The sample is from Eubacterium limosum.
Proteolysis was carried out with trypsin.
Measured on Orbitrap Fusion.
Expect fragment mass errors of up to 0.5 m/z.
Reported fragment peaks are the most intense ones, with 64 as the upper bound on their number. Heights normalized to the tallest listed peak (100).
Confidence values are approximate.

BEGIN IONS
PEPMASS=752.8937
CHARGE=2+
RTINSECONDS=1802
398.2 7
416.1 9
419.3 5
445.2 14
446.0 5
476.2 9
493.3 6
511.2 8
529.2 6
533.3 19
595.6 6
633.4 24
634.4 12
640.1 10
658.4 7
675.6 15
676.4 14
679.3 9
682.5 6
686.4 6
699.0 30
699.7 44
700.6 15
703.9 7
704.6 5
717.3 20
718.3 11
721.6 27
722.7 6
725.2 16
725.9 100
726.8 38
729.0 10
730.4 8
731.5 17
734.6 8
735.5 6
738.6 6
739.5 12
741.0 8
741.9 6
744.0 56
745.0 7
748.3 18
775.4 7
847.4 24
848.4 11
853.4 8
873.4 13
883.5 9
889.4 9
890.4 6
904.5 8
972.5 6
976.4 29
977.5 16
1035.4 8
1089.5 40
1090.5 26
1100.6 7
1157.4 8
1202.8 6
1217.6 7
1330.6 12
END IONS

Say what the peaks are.
419.3 y3 +MIR; 476.2 y4 +G; 533.3 y5 +G; 748.3 y7 +NT; 847.4 y8 +V; 976.4 y9 +E; 1089.5 y10 +I; 717.3 y14^2+; 416.1 b5; 529.2 b6 +I; 658.4 b7 +E; 972.5 b10 +VNT; 1217.6 b13 +GGM; 1330.6 b14 +I; 730.4 y7-18; 398.2 b5-18; 511.2 b6-18; 853.4 b9-18; 744.0 p-18^2+; 848.4 y8 iso1; 977.5 y9 iso1; 1090.5 y10 iso1

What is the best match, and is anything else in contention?
ASGSIIEVNTGGMIR [near certain]

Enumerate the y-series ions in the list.
y3, y4, y5, y7, y8, y9, y10 and y14.

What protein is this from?
Histidinol-phosphatase (B2M23_15645, A0AAC9W495), residues 200 to 214; the same sequence is also encoded elsewhere (other genes: 2).

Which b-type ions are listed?
b5, b6, b7, b10, b13 and b14.

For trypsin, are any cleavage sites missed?
Count: 0.